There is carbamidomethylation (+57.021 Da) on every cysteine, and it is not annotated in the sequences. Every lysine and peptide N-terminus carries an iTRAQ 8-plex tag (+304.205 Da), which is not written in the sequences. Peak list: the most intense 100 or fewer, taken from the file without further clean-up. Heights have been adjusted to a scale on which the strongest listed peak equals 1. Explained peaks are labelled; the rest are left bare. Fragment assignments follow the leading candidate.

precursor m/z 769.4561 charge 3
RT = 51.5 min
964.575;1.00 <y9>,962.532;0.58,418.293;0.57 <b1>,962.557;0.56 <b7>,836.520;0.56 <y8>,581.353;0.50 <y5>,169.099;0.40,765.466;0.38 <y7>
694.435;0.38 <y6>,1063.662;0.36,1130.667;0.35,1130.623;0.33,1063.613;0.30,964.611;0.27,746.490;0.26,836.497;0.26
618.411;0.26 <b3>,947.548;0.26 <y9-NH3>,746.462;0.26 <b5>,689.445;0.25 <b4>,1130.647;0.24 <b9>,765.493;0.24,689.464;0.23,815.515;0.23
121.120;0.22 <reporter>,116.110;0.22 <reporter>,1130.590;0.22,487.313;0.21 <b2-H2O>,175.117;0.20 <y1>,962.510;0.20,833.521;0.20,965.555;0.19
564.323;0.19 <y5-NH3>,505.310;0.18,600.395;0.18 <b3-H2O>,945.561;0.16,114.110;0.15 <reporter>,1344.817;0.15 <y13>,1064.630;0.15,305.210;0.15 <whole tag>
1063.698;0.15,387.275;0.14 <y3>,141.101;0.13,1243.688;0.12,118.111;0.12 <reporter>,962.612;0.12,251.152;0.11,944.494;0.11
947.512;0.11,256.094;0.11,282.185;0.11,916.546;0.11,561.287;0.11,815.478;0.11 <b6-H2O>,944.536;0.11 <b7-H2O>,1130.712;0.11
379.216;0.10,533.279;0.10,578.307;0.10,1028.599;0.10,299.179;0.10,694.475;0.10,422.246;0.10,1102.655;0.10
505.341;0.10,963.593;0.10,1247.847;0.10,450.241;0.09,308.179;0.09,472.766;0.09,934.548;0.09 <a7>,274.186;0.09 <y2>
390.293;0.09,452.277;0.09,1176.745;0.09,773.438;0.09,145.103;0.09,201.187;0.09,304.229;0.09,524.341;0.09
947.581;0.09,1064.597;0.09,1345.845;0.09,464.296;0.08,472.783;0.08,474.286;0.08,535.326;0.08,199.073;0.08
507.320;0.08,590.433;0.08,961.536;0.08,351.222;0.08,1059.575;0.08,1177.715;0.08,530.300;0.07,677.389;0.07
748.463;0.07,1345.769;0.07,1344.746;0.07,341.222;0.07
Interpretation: ISLAGSEPALVQAALGHLVR
Reliability: 0.99
Could also be: nothing close
Modified residues: only the fixed ones | Molecular formula: C96[13C]7H176N29[15N]O29 | Explained intensity: 43% | Protein: Papilin, proteoglycan like sulfated glycoprotein (PAPLN, A0ABI7ZKJ8) | Protein's organism: Felis catus

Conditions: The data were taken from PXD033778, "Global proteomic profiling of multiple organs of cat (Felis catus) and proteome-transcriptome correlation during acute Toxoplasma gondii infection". The sample derives from Felis catus. The sample: time: 7 days post-infection. enzyme=trypsin. Instrument used: TripleTOF 5600.